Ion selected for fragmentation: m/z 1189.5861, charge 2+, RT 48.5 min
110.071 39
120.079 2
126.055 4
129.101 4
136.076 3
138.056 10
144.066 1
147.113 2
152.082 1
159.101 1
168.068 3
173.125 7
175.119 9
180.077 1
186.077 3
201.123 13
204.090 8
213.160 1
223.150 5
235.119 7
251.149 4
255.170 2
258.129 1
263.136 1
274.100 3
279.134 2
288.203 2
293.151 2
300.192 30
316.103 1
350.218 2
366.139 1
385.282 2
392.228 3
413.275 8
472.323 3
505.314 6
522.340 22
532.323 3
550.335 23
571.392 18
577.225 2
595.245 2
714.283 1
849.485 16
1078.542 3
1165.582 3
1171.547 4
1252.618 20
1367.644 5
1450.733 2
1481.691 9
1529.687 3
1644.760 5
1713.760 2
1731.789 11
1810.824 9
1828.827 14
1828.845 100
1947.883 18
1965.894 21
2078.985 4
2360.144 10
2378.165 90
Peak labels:
110.071  H immonium
136.076  Y immonium
175.119  y1
201.123  b2
213.160  int. IV
235.119  int. HP
251.149  int. LH
288.203  y2
300.192  b3
350.218  int. VLH
385.282  a4
413.275  b4
472.323  y4
522.340  a5
532.323  b5-H2O
550.335  b5
571.392  y5
577.225  int. PSYND
849.485  y7
1165.582  y10
1252.618  y11
1367.644  y12
1481.691  y13
1529.687  b14
1644.760  y14
1713.760  y15-H2O
1731.789  y15
1810.824  y16-H2O
1828.827  y16
1947.883  y17-H2O
1965.894  y17
2078.985  y18
2378.165  parent
Plausible peptides:
  SIVLHPSYNDSSNDYDVALLR	0.99
Chemical formula: C104H160N28O36
Monoisotopic mass: 2377.1550 Da
Backbone bonds with an ion: 15 of 20
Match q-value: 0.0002
Residues the ladder does not order: S1-I2, S12-D14, Y15-D16, A18-L19

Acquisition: Sample: Acipenser baerii. Protease: trypsin. Source instrument: Orbitrap Exploris 480.